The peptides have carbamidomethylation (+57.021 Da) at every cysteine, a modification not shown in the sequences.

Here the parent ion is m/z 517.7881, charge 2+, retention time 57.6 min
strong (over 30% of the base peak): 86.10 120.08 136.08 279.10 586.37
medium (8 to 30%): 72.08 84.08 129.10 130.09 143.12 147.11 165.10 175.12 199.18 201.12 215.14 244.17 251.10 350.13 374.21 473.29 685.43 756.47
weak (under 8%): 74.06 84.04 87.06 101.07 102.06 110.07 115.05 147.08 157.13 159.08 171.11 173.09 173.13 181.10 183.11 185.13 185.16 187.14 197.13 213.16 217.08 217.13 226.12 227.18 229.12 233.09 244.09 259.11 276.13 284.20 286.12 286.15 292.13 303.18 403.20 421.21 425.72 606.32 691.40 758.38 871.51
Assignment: YDAVLVAAGR (fairly confident)
Modifications: none
Calculated monoisotopic mass: 1033.5556 Da
Precursor error: +5.8 ppm
Cleavages seen: 7 of 9
Neutral mass: 1033.562 Da
Fragment matches:
m/z 72.08: imm(V)
m/z 86.10: imm(L/I)
m/z 136.08: imm(Y)
m/z 143.12: int AV-CO
m/z 171.11: int AV
m/z 175.12: y1
m/z 185.16: int VL-CO
m/z 213.16: int VL
m/z 251.10: a2
m/z 279.10: b2
m/z 286.15: y3-NH3
m/z 303.18: y3
m/z 350.13: b3
m/z 374.21: y4
m/z 586.37: y6
m/z 685.43: y7
m/z 756.47: y8
m/z 871.51: y9

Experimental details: Enzyme used for proteolysis: trypsin. Measured on Q Exactive Plus (HCD).